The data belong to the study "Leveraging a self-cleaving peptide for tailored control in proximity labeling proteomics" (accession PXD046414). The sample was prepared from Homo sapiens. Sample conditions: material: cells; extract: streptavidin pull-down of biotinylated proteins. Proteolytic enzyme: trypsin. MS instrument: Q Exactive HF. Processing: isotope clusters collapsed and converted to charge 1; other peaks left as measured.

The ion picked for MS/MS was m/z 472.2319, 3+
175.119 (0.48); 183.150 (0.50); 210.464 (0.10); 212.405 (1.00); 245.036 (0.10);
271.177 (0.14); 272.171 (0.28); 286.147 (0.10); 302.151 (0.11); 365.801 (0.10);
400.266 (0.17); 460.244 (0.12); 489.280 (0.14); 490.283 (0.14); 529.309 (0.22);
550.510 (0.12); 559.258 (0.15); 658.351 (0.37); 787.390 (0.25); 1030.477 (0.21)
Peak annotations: 175.119 [y1 +R], 272.171 [y2 +P], 400.266 [y3 +K], 529.309 [y4 +E], 658.351 [y5 +E], 787.390 [y6 +E], 1030.477 [y9 +GGE], 559.258 [y10^2 +S], 183.150 [a2]
Peptide matches:
#1 PLSSGGEEEEKPR (confident, 99%)
Modified residues: none | Precursor mass error: +0.2 ppm | Cleavages seen: 8 of 12 | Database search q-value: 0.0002 | Organism: Homo sapiens | Measured neutral mass: 1413.674 Da | Stretches of unproven order: P1-S3, G5-E7